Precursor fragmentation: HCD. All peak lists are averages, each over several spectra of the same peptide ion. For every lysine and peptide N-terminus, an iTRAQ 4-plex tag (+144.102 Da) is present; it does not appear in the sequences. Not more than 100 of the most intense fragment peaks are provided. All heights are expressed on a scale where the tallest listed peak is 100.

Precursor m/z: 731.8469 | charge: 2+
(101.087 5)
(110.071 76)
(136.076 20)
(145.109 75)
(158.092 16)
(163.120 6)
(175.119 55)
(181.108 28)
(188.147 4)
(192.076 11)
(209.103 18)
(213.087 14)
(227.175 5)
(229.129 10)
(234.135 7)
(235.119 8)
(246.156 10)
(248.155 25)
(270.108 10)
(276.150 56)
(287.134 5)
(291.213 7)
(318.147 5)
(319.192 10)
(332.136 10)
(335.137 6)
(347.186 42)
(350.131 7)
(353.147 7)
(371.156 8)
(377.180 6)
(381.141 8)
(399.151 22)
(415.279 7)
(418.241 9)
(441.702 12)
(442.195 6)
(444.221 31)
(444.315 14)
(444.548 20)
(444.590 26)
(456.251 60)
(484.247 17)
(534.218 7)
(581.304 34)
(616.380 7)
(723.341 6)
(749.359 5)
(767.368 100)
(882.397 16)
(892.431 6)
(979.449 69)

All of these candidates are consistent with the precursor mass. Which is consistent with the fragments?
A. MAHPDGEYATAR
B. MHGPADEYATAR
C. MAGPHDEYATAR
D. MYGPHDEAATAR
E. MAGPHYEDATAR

A (MAHPDGEYATAR). Match counts for b and y ions: 12 for A, 8 for B, 9 for C, 5 for D and 5 for E.

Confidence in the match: high, 99%
Marked peaks: 110.071: Imm-H, 136.076: Imm-Y, 145.109: tag ion, 158.092: y1-NH3, 175.119: y1, 181.108: internal AH-CO, 209.103: internal AH, 213.087: internal PD, 229.129: y2-NH3, 235.119: internal HP, 246.156: y2, 248.155: a1, 270.108: internal PDG, 276.150: b1, 319.192: a2, 347.186: b2, 350.131: internal GEY, 377.180: b6++, 399.151: internal PDGE, 418.241: y4, 441.702: b7++, 456.251: a3, 484.247: b3, 581.304: b4, 723.341: precursor-NH3++, 749.359: y7-H2O, 767.368: y7, 882.397: b7, 979.449: y9